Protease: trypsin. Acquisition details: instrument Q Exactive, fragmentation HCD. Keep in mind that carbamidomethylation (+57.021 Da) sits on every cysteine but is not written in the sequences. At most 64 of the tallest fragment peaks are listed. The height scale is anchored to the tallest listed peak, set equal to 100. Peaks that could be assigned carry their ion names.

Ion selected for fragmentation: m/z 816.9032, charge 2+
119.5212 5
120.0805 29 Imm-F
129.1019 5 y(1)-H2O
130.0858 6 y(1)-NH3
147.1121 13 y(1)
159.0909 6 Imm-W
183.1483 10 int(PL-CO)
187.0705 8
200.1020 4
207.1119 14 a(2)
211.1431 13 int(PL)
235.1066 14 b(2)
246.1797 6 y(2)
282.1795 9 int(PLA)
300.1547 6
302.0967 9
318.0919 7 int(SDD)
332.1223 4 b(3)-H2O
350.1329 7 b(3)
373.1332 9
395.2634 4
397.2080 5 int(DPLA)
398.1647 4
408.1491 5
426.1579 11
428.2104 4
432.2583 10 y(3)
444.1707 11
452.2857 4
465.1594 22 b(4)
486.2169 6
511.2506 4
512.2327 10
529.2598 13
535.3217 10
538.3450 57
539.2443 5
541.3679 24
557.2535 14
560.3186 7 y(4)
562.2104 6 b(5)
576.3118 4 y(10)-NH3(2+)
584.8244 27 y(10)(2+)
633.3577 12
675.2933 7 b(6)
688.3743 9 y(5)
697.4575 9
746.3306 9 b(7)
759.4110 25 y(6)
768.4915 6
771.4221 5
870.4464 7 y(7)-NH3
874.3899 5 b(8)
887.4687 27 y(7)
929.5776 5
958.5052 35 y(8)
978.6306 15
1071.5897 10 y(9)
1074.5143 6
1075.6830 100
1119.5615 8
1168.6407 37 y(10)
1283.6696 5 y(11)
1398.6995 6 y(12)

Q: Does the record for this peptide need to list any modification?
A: Negative.

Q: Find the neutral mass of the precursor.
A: (m/z − 1.00728) × 2 = 1631.792 Da.

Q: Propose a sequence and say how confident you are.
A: FSDDPLAQAQQWVK
Estimated confidence: firm, 99%
Likely co-fragmented peptide: AAGEDLPPLAGVPIAIK (2+, m/z 816.47): 200.1020: b(3), 444.1707: b(5), 541.3679: y(5), 557.2535: b(6), 697.4575: y(7), 768.4915: y(8), 978.6306: y(10), 1075.6830: y(11)